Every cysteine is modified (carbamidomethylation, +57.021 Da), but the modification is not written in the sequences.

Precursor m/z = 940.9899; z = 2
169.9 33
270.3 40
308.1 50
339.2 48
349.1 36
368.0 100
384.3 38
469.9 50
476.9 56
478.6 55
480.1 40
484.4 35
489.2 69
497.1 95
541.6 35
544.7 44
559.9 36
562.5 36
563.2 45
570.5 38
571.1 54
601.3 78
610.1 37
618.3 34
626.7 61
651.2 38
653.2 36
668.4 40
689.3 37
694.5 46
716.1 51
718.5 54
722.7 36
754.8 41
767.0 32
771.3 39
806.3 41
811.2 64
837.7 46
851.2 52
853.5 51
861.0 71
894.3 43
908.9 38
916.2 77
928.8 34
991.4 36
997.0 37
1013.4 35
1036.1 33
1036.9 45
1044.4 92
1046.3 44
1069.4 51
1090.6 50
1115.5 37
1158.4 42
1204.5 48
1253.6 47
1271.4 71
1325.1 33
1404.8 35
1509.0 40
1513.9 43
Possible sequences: {"[-17.0265]-QGAQEILDQILAEINRS": "90%"}
Formula: C80H133N23O29
Theoretical neutral mass: 1879.9640 Da
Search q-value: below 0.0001
Taxon: Trichodesmium erythraeum
Order not fixed by the main ion series: Q1-Q4, D8-L11, I14-S17
Fragment assignments: b4 = 368.0 | b5-NH3 = 480.1 | y4 = 489.2 | b5 = 497.1 | b6 = 610.1 | y5 = 618.3 | y6 = 689.3 | y10 = 1158.4 | y11 = 1271.4 | y13 = 1513.9

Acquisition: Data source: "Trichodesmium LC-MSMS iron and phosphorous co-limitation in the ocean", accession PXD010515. organism=Trichodesmium erythraeum IMS101. Sample conditions: strain: IMS101. The digesting enzyme was trypsin. The mass spectrometer used for acquisition was Orbitrap Fusion. Fragment m/z values are accurate only to about 0.5.